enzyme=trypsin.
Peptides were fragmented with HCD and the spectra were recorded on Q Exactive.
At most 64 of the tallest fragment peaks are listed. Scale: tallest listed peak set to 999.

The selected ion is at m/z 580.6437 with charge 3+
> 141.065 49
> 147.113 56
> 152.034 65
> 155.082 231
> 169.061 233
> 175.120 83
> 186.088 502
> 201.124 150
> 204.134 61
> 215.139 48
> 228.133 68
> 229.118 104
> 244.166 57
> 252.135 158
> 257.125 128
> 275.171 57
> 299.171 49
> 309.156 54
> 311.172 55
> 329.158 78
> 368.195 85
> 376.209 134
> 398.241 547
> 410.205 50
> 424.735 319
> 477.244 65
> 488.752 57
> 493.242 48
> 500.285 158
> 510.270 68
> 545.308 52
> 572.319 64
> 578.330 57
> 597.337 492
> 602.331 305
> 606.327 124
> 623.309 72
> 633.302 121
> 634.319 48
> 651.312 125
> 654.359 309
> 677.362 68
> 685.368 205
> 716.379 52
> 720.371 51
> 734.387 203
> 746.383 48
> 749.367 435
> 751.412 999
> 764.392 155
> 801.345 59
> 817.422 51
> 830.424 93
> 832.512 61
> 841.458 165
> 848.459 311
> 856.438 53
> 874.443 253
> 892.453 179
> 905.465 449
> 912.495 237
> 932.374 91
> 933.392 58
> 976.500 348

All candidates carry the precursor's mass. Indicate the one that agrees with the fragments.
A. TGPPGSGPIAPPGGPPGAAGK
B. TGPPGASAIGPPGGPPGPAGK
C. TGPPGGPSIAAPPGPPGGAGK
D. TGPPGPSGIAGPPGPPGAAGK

Option: D; peptide: TGPPGPSGIAGPPGPPGAAGK. Totals of matched b and y ions: 11 for A, 4 for B, 7 for C and 16 for D.

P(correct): 0.99
Interpreted peaks: b2-H2O = 141.065; y1 = 147.113; internal-GP = 155.082; y2 = 204.134; a3 = 228.133; internal-GPP = 252.135; y3 = 275.171; y7^2 = 299.171; internal-GPPG = 309.156; y9^2 = 376.209; b5 = 410.205; y10^2 = 424.735; internal-PGPPGA = 477.244; internal-PPGPSG = 493.242; y6 = 500.285; y13^2 = 545.308; y7 = 597.337; b8-H2O = 633.302; b8 = 651.312; y8 = 654.359; y17-H2O^2 = 685.368; y9-NH3 = 734.387; b9-H2O = 746.383; y9 = 751.412; b9 = 764.392; b10-H2O = 817.422; y10 = 848.459; b11-H2O = 874.443; b11 = 892.453
Further peaks fit a co-eluting peptide: GQAGVM[Oxidation]GFPGPK, charge 2, m/z 581.29; its peaks: b2 = 186.088; y2 = 244.166; b3 = 257.125; y4 = 398.241; y6 = 602.331; y7 = 749.367